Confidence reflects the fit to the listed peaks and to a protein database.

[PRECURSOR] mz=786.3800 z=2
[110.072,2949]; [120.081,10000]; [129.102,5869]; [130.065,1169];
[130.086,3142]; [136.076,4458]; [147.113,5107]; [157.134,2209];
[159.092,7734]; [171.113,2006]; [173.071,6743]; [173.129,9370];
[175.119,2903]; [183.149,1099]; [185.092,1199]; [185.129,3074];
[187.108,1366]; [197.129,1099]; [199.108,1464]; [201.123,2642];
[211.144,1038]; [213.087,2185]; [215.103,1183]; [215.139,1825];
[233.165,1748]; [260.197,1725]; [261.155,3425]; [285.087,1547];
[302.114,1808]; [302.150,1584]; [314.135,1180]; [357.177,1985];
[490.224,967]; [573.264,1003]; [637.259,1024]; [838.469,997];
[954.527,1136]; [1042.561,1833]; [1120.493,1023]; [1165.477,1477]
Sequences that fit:
1. TPN(deam)SEGFTYSNLLK: 0.75
Assignments:
Imm-F	120.081
y1-H2O	129.102
y1	147.113
Imm-Y	136.076
y1-NH3	130.086
a2	171.113
y9	1042.561
y2	260.197
b2	199.108
b3	314.135
y7	838.469

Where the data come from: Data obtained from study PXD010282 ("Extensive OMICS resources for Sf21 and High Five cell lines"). Species in the dataset: Spodoptera frugiperda and Trichoplusia ni. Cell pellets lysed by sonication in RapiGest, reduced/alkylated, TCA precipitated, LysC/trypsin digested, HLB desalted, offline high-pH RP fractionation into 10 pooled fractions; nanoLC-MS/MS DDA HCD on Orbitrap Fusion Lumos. Recorded for this sample: strain: Sf21; material: cells; extract: tryptic peptides, high pH reversed-phase prefractionated; method: MaxQuant Andromeda peak list, HCD FTMS. Digestion: trypsin. The peak lists were processed by MaxQuant, which moves fragments of known charge to their 1+ m/z.